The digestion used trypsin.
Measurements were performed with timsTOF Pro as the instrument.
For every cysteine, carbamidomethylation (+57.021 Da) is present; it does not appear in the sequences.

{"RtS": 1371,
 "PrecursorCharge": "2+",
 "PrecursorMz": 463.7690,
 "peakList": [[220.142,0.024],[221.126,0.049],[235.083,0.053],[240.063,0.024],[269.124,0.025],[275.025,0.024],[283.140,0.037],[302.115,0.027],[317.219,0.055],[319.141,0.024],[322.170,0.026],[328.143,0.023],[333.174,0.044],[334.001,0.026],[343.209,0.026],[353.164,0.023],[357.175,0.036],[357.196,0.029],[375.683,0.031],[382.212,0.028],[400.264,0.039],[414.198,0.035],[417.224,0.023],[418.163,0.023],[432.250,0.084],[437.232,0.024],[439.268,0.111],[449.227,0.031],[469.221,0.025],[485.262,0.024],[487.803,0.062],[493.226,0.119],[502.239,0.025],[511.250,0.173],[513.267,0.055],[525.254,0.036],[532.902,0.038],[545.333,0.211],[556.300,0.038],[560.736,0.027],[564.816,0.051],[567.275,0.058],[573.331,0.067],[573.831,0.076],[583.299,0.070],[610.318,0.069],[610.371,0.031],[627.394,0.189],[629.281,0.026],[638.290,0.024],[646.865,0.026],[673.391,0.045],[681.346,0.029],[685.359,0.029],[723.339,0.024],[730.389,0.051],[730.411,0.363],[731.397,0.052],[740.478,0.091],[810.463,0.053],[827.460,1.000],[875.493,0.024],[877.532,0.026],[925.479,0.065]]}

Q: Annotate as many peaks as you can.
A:
317.219 y3
432.250 y4
545.333 y5
673.391 y6
730.411 y7
827.460 y8
382.212 b4
610.318 b6
357.196 y7-NH3²⁺
283.140 PGQ internal
357.175 QID internal
414.198 GQID internal
511.250 PGQID internal

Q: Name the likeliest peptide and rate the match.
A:
* VPGQIDVAK (confidence 99%)

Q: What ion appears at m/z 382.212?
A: Peak m/z 382.212 -> b4: the first 4 residues (VPGQ), charge 1+.